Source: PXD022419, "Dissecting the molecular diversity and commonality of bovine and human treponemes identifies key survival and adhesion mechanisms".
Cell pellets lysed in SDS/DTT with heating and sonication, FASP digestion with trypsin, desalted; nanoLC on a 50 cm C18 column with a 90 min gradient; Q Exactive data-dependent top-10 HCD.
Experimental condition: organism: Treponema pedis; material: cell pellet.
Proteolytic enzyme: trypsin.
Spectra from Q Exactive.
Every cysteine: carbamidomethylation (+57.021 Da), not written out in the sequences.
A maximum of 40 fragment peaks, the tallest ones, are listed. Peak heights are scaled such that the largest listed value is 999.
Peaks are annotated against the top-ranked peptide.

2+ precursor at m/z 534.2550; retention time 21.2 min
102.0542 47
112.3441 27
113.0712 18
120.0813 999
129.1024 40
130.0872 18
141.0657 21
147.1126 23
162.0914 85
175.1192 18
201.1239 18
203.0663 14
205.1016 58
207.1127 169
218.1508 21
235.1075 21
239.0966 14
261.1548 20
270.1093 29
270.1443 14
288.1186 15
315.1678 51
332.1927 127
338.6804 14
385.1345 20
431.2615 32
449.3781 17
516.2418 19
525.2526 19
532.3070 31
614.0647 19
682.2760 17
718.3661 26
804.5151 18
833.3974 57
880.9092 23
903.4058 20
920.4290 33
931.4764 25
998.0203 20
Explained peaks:
147.11,y1 +K
218.15,y2 +A
332.19,y3 +N
431.26,y4 +V
532.31,y5 +T
718.37,y7 +GE
833.40,y8 +D
920.43,y9 +S
235.11,b2 +FS
129.10,y1-H2O
130.09,y1-NH3
201.12,y2-NH3
315.17,y3-NH3
903.41,y9-NH3
207.11,a2
525.25,prec-H2O++
203.07,internal-SD
270.11,internal-GET-H2O
288.12,internal-GET
102.05,imm E
120.08,imm F
Call: FSDGETVNAK
Posterior probability: 99%
PTMs: none; Molecular formula: C45H70N12O18; Precursor error: +2.2 ppm; Protein match: Oligopeptide-binding protein oppA (TPE_2006, S5ZVY6); Measured neutral mass: 1066.495 Da; Order not shown by the fragments: G4-E5